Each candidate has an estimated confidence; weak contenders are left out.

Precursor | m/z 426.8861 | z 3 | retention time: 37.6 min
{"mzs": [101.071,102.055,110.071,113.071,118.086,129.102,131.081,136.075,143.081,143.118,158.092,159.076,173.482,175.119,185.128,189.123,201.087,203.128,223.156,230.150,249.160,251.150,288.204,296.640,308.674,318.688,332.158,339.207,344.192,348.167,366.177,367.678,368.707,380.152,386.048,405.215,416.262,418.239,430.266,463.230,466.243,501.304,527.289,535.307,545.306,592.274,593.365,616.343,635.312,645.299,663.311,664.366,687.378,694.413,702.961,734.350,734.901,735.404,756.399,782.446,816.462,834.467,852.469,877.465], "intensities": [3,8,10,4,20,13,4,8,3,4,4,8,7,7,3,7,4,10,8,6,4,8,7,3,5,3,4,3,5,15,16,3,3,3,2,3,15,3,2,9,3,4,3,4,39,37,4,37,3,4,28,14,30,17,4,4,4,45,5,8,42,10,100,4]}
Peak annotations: [(101.071, "immonium Q"), (102.055, "immonium E"), (110.071, "immonium H"), (143.081, "AA internal"), (158.092, "y1-NH3"), (175.119, "y1"), (201.087, "EA internal"), (223.156, "a2"), (251.150, "b2"), (288.204, "y2"), (296.640, "b5²⁺"), (308.674, "y5²⁺"), (332.158, "b6²⁺"), (344.192, "y6²⁺"), (348.167, "b3-H2O"), (366.177, "b3"), (367.678, "b7²⁺"), (416.262, "y3"), (463.230, "b4"), (527.289, "y4-H2O"), (545.306, "y4"), (592.274, "b5"), (616.343, "y5"), (635.312, "a6"), (645.299, "b6-H2O"), (663.311, "b6"), (687.378, "y6"), (734.350, "b7")]
Sequence: HLDPEAAEQIR (0.99)
Formula: C54H87N17O19
Share of listed intensity explained: 45%
Bond coverage: 9 of 10
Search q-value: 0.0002
Protein match: Protein phosphatase 1 regulatory subunit 1A (PPP1R1A, Q13522)
Protein positions: 20-30
Order not shown by the fragments: H1-L2

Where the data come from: The sample under study is from Homo sapiens. Sample conditions: run type: fraction series; strain: SK-N-MC expressing HLA-A*02:01; material: cells; health: Ewing sarcoma; treatment: untreated; extract: HLA class I peptides (bb7.2 immunoprecipitation); fraction: 4. Take into account that no protease digestion was applied to these peptides. For these measurements the instrument was Orbitrap Fusion.